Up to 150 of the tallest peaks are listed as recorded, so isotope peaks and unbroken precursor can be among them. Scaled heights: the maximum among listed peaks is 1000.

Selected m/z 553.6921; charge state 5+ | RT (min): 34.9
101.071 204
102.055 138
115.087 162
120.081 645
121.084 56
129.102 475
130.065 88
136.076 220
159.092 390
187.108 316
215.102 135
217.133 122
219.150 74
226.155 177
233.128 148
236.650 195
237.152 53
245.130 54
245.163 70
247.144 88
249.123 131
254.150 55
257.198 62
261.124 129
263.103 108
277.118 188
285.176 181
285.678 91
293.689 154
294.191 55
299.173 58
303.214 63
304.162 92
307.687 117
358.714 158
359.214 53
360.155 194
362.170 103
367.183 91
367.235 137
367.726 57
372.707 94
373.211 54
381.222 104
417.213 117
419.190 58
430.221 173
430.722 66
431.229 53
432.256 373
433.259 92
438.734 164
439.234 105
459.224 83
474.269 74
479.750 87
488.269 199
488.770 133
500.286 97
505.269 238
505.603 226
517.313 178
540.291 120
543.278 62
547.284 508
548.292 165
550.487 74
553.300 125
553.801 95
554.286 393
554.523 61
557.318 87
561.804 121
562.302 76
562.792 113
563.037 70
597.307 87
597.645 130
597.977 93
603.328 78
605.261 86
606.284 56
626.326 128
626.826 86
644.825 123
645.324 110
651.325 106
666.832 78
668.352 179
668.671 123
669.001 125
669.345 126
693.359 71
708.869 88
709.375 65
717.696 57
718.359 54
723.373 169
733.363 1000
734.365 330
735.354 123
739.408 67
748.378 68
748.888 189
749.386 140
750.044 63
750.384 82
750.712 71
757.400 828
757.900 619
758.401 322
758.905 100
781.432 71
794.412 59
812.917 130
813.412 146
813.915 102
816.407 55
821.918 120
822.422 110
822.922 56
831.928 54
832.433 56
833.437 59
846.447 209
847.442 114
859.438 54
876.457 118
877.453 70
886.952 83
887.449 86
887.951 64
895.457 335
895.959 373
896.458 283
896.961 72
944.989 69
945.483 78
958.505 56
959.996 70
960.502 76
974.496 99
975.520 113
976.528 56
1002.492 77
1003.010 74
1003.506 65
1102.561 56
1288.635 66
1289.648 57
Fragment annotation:
303.21  y2 +RK
432.26  y3 +E
547.28  y4 +D
733.36  y5 +W
367.18  y5²⁺
245.13  y5³⁺
846.45  y6 +I
974.50  y7 +Q
1102.56  y8 +Q
1288.64  y9 +W
644.83  y9²⁺
430.22  y9³⁺
708.87  y10²⁺ +K
757.40  y11²⁺ +P
505.27  y11³⁺
821.92  y12²⁺ +E
895.46  y13²⁺ +F
597.31  y13³⁺
944.99  y14²⁺ +V
1002.49  y15²⁺ +D
668.67  y15³⁺
717.70  y16³⁺ +F
750.04  y17³⁺ +P
257.20  b2 +KK
129.10  b2²⁺
517.31  b4 +PY
307.69  b5²⁺ +P
381.22  b6²⁺ +F
876.46  b7 +D
438.73  b7²⁺
975.52  b8 +V
488.27  b8²⁺
561.80  b9²⁺ +F
626.33  b10²⁺ +E
831.93  b13²⁺ +PKW
597.65  b14³⁺ +Q
960.00  b15²⁺ +Q
543.28  y8-NH3²⁺
748.89  y11-NH3²⁺
812.92  y12-H2O²⁺
813.41  y12-NH3²⁺
500.29  b4-NH3
299.17  b5-NH3²⁺
372.71  b6-NH3²⁺
859.44  b7-NH3
958.51  b8-NH3
479.75  b8-NH3²⁺
886.95  b14-H2O²⁺
187.11  int(DV-CO)
215.10  int(DV)
219.15  int(VF-CO)
226.16  int(KP)
233.13  int(PY-CO)
247.14  int(VF)
249.12  int(FE-CO)
261.12  int(PY)
263.10  int(FD)
277.12  int(FE)
360.16  int(PFD)
362.17  int(FDV)
459.22  int(PFDV)
540.29  int(PKWQ)
668.35  int(PKWQQ)
781.43  int(PKWQQI)
101.07  imm. Q
102.06  imm. E
120.08  imm. F
136.08  imm. Y
159.09  imm. W
121.08  imm. F iso1
373.21  b6-NH3²⁺ iso1
433.26  y3 iso1
439.23  b7²⁺ iso1
488.77  b8²⁺ iso1
505.60  y11³⁺ iso1
562.30  b9²⁺ iso1
597.98  b14³⁺ iso1
626.83  b10²⁺ iso1
645.32  y9²⁺ iso1
669.00  y15³⁺ iso1
709.38  y10²⁺ iso1
734.37  y5 iso1
749.39  y11-NH3²⁺ iso1
750.38  y17³⁺ iso1
750.71  y17³⁺ iso2
757.90  y11²⁺ iso1
758.40  y11²⁺ iso2
758.91  y11²⁺ iso3
813.92  y12-NH3²⁺ iso1
822.42  y12²⁺ iso1
822.92  y12²⁺ iso2
832.43  b13²⁺ iso1
877.45  b7 iso1
887.45  b14-H2O²⁺ iso1
887.95  b14-H2O²⁺ iso2
895.96  y13²⁺ iso1
896.46  y13²⁺ iso2
896.96  y13²⁺ iso3
945.48  y14²⁺ iso1
960.50  b15²⁺ iso1
976.53  b8 iso1
1289.65  y9 iso1
Likeliest peptide: KKPYPFDVFEPKWQQIWDERK
Assignment confidence: 99%
Lower-ranked matches: none in contention
Mass error: +2.5 ppm
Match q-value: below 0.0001
Organism: Akkermansia muciniphila

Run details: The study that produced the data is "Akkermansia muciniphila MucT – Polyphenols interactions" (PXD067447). The sample under study is from Akkermansia muciniphila ATCC BAA-835. The digestion used trypsin. Measured on Orbitrap Exploris 480 (HCD).